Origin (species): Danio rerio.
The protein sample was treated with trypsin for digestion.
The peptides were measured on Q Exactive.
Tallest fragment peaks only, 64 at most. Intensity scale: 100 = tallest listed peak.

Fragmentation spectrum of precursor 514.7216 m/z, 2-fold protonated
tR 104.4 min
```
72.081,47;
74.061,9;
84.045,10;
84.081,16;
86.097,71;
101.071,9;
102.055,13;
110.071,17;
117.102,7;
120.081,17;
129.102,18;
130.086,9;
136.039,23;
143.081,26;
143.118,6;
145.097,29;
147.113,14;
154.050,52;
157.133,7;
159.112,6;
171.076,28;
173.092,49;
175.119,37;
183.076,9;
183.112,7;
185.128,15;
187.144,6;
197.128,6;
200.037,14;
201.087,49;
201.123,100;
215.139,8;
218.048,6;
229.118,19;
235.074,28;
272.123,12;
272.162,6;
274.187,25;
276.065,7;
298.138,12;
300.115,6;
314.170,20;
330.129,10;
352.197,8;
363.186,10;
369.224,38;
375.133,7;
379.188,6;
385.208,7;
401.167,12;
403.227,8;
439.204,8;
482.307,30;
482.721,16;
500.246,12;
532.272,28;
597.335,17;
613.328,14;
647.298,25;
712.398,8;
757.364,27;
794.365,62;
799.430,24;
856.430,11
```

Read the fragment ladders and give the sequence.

From precursor m/z 514.7216 and charge 2+, the neutral mass comes to 1027.429 Da.

y series from the C-terminal end, starting value H2O + H+ (19.018):
y1 175.119: +156.101 = R
y2 274.187: +99.068 = V
y3 403.227: +129.040 = E
y4 532.272: +129.045 = E
y5 647.298: +115.026 = D
y6 794.365: +147.067 = F
Beyond the last y ion, up to the whole peptide (MH+): 234.07 = perhaps M(+15.99) + S (order unknown)

These singly charged ions give only part of the sequence: [234.07]FDEEVR.

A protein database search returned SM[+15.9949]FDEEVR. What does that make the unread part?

234.07 = SM[+15.9949] (calculated 234.067)
The whole peptide comes to 1027.428 Da, against 1027.429 measured.

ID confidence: firm
Peak labels:
794.365,y6
72.081,immonium V
175.119,y1
171.076,b2-CH4SO
532.272,y4
235.074,b2
647.298,y5
274.187,y2
120.081,immonium F
482.721,p-CH4SO^2
102.055,immonium E
84.045,immonium E-H2O
403.227,y3